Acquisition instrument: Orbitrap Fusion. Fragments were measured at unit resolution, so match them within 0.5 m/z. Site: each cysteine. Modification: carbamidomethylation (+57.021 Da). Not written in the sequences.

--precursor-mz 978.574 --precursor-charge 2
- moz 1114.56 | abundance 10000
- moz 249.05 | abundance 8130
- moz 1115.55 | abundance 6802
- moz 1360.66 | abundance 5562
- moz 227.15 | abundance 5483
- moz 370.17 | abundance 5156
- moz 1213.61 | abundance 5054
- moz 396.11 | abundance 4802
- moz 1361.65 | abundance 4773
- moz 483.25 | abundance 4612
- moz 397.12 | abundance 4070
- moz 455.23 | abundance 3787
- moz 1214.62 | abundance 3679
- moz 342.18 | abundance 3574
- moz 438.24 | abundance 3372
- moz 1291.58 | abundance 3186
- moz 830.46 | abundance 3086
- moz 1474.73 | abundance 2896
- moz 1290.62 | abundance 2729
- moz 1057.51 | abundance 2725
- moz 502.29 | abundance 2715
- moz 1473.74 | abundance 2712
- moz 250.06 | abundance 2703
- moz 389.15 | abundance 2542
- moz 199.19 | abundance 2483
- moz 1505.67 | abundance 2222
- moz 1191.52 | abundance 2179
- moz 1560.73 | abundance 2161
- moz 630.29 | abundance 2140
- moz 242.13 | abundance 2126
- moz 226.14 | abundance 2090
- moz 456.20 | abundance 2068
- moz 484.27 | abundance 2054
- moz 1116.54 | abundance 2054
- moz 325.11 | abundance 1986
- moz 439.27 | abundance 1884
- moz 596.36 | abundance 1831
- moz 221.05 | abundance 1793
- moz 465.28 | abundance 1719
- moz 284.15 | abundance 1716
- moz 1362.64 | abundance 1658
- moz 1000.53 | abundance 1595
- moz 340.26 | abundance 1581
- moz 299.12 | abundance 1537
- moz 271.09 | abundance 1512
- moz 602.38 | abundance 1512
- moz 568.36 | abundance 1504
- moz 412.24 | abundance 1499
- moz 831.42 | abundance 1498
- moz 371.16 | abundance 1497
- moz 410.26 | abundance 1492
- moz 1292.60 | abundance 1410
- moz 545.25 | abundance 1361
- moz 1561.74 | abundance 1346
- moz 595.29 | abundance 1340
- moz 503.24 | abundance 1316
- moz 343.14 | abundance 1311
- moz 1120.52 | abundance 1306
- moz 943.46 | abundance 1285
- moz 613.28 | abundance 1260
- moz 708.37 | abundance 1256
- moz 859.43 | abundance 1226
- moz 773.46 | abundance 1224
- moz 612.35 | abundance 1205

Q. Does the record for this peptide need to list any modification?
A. Yes, the peptide is modified: a heavy SILAC label on K21.

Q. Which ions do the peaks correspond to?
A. y2 +AK[Label:13C(6)15N(2)] (226.14), y3 +Y (389.15), y4 +L (502.29), y7 +GTI (773.46), y8 +G (830.46), y9 +I (943.46), y10 +G (1000.53), y11 +G (1057.51), y12 +G (1114.56), y13 +V (1213.61), y14 +F (1360.66), y15 +L (1473.74), b3 +IAG (242.13), b5 +AG (370.17), b6 +L (483.25), b7 +L (596.36), b6-18 (465.28), a5 (342.18), a6 (455.23), a7 (568.36), y8 isotope (831.42), y12 isotope (1115.55), y13 isotope (1214.62), y14 isotope (1361.65), y15 isotope (1474.73)

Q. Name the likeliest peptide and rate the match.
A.
  IAGAGLLFVGGGIGGTILYAK[Label:13C(6)15N(2)] [99%]

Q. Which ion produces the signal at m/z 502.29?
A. m/z 502.29 represents y4, namely the last 4 residues (LYAK), charge 1+.